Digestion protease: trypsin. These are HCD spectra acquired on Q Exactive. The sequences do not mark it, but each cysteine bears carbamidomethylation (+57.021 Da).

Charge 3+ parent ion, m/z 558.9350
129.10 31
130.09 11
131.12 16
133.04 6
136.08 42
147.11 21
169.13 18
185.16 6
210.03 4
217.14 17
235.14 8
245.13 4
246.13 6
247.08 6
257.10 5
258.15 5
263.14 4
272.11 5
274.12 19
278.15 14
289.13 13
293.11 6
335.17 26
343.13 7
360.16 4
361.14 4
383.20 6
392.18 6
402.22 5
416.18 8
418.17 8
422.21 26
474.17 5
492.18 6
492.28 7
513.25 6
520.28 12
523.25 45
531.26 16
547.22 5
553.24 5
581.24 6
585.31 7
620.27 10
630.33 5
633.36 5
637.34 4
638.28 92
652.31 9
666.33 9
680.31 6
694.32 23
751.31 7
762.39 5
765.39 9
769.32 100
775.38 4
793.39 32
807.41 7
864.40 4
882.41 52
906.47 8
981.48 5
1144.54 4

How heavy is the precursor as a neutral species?
The expression (m/z − 1.00728) × 3 evaluates to 1673.783 Da.

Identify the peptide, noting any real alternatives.
LCKEYVLMDTSGMK (confidence 99%)

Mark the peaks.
{"y7": 769.32, "y6": 638.28, "y8": 882.41, "y5": 523.25, "immonium Y": 136.08, "b6": 793.39, "y1-H2O": 129.10, "y4": 422.21, "y3": 335.17, "b5": 694.32, "y1": 147.11, "b2": 274.12, "internal LM-CO": 217.14, "b4": 531.26, "y2": 278.15, "internal CK": 289.13, "internal KEYV": 520.28, "y1-NH3": 130.09, "y6-H2O": 620.27, "a6": 765.39, "a5": 666.33, "b7": 906.47, "internal YV-CO": 235.14, "internal CKE": 418.17, "y7-H2O": 751.31, "b4-H2O": 513.25, "internal EYV": 392.18, "immonium C(cam)": 133.04, "internal CKEY": 581.24, "internal MD": 247.08, "a2": 246.13, "internal EY": 293.11, "y9": 981.48, "internal KE": 258.15, "b3": 402.22, "internal YV": 263.14, "internal LMD": 360.16, "internal LM": 245.13, "y8-H2O": 864.40, "y10": 1144.54, "b6-H2O": 775.38, "internal DTSG": 361.14}

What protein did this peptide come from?
Uncharacterized protein (LtaPh_3549900, A0A640KU21, Leishmania tarentolae), residues 157 to 170.